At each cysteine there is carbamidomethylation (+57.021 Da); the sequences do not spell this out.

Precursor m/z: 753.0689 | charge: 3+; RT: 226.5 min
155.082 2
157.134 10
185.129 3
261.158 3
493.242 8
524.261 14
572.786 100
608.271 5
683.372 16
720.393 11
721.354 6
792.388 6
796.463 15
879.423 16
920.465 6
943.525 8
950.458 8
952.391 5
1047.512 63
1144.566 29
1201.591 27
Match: AIEQAGLIFLGPPASAIDAMGSK (99%)
Modified residues: none | Elemental formula: C101H165N25O31S | Calculated monoisotopic mass: 2256.1824 Da | Error: +1.1 ppm | Intensity explained: 94% | Backbone bonds with an ion: 13 of 22 | Source protein: Biotin carboxylase (mccA, Q88FM2) | Protein positions: 98-120 | Organism: Pseudomonas putida | Observed mass: 2256.185 Da | Residues the ladder does not order: A1-I2, E3-L7, A19-K23
Annotation:
y5	493.242
y6	608.271
y7	721.354
y8	792.388
y9	879.423
y10	950.458
y11	1047.512
y11 2+	524.261
y12	1144.566
y12 2+	572.786
y13	1201.591
b2	185.129
b7	683.372
b8	796.463
b9	943.525
a2	157.134
int GP	155.082
int IF	261.158

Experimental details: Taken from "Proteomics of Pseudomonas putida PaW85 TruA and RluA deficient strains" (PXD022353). Derived from Pseudomonas putida KT2440. Sample conditions: strain: PaW85 (KT2440 isogenic); material: whole cells; genotype: truA deletion; medium: M9 glucose + casamino acids; time: mid-log phase. Enzyme used for proteolysis: trypsin. The data come from LTQ Orbitrap XL.